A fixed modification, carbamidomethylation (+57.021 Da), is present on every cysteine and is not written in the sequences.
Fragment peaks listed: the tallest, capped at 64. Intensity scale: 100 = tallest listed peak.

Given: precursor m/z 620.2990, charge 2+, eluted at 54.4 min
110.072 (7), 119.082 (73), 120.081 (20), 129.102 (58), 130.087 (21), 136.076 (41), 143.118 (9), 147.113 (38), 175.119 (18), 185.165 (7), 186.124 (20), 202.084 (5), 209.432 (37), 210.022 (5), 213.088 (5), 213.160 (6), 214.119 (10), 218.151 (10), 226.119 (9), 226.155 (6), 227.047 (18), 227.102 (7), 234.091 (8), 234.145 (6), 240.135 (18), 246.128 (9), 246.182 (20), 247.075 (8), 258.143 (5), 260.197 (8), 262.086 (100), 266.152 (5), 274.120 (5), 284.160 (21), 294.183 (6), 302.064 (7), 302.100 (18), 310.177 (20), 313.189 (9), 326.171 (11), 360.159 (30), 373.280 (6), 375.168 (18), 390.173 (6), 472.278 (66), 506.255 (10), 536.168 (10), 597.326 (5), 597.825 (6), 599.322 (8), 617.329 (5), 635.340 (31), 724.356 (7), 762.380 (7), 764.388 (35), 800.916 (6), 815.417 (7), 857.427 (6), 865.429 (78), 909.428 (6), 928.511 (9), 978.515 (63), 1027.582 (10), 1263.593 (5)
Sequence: TCITEYPEVK
Estimated probability: 99%
Modified residues: only the fixed ones
Formula: C54H86N12O19S
Theoretical neutral mass: 1238.5853 Da
Precursor error: -1.5 ppm
Bonds covered: 7 of 9
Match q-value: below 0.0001
Source protein: Beta-glucosidase (BSQ49_01115, A0A3S6QRS7)
Neutral mass: 1238.583 Da
Stretches of unproven order: T1-C2, P7-E8
Assigned peaks:
110.072 7 ?
119.082 73 ?
120.081 20 ?
129.102 58 y(1)-H2O
130.087 21 y(1)-NH3
136.076 41 Y immonium
143.118 9 ?
147.113 38 y(1)
175.119 18 ?
185.165 7 ?
186.124 20 ?
202.084 5 ?
209.432 37 ?
210.022 5 ?
213.088 5 ?
213.160 6 ?
214.119 10 ?
218.151 10 ?
226.119 9 ?
226.155 6 ?
227.047 18 ?
227.102 7 int(PE)
234.091 8 a(2)
234.145 6 ?
240.135 18 ?
246.128 9 int(CI-CO)
246.182 20 y(2)
247.075 8 ?
258.143 5 ?
260.197 8 ?
262.086 100 b(2)
266.152 5 ?
274.120 5 int(CI)
284.160 21 ?
294.183 6 ?
302.064 7 ?
302.100 18 ?
310.177 20 ?
313.189 9 ?
326.171 11 int(PEV)
360.159 30 ?
373.280 6 ?
375.168 18 b(3)
390.173 6 ?
472.278 66 y(4)
506.255 10 ?
536.168 10 ?
597.326 5 ?
597.825 6 ?
599.322 8 ?
617.329 5 y(5)-H2O
635.340 31 y(5)
724.356 7 ?
762.380 7 ?
764.388 35 y(6)
800.916 6 ?
815.417 7 ?
857.427 6 ?
865.429 78 y(7)
909.428 6 ?
928.511 9 ?
978.515 63 y(8)
1027.582 10 ?
1263.593 5 ?

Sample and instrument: Recorded for this sample: organism: Liquorilactobacillus hordei; strain: TMW 1.1822; material: whole culture cells; treatment: none (single culture); time: 10 hour; medium: water kefir medium. Proteolysis: trypsin. How were the spectra acquired? On Q Exactive HF, using HCD.